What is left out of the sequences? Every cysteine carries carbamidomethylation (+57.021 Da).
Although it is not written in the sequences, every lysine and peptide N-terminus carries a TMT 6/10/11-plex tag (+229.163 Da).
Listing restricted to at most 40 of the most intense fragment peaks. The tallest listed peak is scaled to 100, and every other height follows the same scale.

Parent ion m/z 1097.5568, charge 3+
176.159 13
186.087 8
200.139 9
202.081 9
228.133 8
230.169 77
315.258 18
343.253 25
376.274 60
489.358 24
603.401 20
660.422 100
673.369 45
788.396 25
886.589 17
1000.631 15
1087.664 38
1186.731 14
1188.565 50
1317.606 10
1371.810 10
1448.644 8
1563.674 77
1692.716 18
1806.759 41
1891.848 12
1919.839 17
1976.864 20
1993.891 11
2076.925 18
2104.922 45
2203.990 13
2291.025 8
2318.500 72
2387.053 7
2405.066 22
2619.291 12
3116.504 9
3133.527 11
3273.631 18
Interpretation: ITNDDREDEMDENLGQVSNIIGNLK
How sure: 99%
Theoretical neutral mass: 3289.6502 Da | Error: -0.5 ppm | Bond coverage: 19 of 24 | Protein's organism: Nematostella vectensis | Observed mass: 3289.649 Da | Order taken from the database: T2-D4, R6-D8
Assigned peaks: 186.087 -> GQ internal | 200.139 -> NL-CO internal | 202.081 -> SN internal | 228.133 -> NL internal | 230.169 -> whole tag | 315.258 -> a1 | 343.253 -> b1 | 376.274 -> y1 | 489.358 -> y2 | 603.401 -> y3 | 660.422 -> y4 | 673.369 -> b4 | 788.396 -> b5 | 886.589 -> y6 | 1000.631 -> y7 | 1087.664 -> y8 | 1186.731 -> y9 | 1188.565 -> b8 | 1317.606 -> b9 | 1371.810 -> y11 | 1448.644 -> b10 | 1563.674 -> b11 | 1692.716 -> b12 | 1806.759 -> b13 | 1891.848 -> a14 | 1919.839 -> b14 | 1976.864 -> b15 | 2076.925 -> a16 | 2104.922 -> b16 | 2203.990 -> b17 | 2291.025 -> b18 | 2387.053 -> b19-H2O | 2405.066 -> b19

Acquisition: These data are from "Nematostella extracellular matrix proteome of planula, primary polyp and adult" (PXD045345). Sample species: Nematostella vectensis. Conditions of this sample: material: decellularized mesoglea (extracellular matrix). The sample was digested using trypsin. The mass spectrometer used for acquisition was Q Exactive.